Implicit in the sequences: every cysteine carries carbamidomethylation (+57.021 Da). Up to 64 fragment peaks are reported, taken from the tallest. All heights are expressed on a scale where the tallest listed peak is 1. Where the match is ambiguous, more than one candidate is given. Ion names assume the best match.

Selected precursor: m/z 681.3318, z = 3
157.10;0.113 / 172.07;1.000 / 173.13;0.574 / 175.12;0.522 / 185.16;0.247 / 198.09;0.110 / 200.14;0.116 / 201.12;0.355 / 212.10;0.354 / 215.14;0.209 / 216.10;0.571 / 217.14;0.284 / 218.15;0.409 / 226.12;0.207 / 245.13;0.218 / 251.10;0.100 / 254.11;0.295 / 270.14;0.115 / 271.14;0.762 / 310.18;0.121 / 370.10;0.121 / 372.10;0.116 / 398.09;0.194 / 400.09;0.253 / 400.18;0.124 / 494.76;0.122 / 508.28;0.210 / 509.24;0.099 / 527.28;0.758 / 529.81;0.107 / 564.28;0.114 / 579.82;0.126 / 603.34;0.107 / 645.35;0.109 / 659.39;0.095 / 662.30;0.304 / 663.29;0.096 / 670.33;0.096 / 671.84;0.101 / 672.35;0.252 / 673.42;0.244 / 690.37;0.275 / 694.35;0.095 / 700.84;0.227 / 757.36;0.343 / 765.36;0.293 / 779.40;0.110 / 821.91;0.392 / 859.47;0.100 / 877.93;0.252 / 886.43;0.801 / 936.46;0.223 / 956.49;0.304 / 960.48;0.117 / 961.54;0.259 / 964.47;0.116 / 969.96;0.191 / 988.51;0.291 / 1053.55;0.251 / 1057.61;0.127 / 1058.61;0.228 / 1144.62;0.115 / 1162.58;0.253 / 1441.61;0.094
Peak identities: b_2 172.07; y_16(2+) 886.43; b_3 271.14; int GSA 216.10; y_2 218.15; y_15(2+) 821.91; y_2-NH3 201.12; b_3-NH3 254.11; y_14(2+) 765.36; y_8 690.37; y_16-NH3(2+) 877.93; y_13(2+) 700.84; b_4 400.18; y_18(2+) 964.47; y_2-H2O 200.14; int GSA-H2O 198.09; y_7 603.34
Peptide matches:
1. NGVEIEDREFYSGGSALAK (firm)
Modifications: none
Chemical formula: C88H136N24O32
Theoretical neutral mass: 2040.9752 Da
Protein: Transcriptional regulator, LacI family (SPO3684, Q5LM80)
Protein positions: 213-231

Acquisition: Organisms in this study: Alteromonas macleodii and Ruegeria pomeroyi DSS-3. Sample conditions: strain: DSS-3; material: cells; medium: acetate. Digested with trypsin. Instrument | Orbitrap Fusion.